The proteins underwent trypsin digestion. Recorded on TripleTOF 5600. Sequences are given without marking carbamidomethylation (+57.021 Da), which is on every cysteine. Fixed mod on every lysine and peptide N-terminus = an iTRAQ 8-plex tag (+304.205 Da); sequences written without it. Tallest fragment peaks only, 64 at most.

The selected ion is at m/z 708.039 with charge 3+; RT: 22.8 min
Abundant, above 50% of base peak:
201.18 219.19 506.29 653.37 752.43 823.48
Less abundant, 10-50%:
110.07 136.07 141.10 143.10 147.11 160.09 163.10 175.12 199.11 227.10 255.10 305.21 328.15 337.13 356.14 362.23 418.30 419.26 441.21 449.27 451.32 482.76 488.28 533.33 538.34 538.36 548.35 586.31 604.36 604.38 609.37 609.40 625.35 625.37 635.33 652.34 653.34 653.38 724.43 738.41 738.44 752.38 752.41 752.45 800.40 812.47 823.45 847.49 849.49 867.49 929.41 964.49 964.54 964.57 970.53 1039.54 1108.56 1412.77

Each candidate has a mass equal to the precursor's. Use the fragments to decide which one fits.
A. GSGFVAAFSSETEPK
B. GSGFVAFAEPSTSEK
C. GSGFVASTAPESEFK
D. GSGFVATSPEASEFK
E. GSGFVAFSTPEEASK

Answer: E, GSGFVAFSTPEEASK. In terms of matched b and y ions, the counts are 7 for A, 8 for B, 7 for C, 7 for D and 12 for E.

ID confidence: confident
Annotation: 451.32 [y(1)]; 538.36 [y(2)]; 738.44 [y(4)]; 964.54 [y(6)]; 482.76 [y(6)++]; 362.23 [b(1)]; 449.27 [b(2)]; 506.29 [b(3)]; 653.37 [b(4)]; 752.43 [b(5)]; 823.45 [b(6)]; 970.53 [b(7)]; 800.40 [y(12)-NH3++]; 488.28 [b(3)-H2O]; 1039.54 [b(8)-H2O]; 328.15 [int. TPE]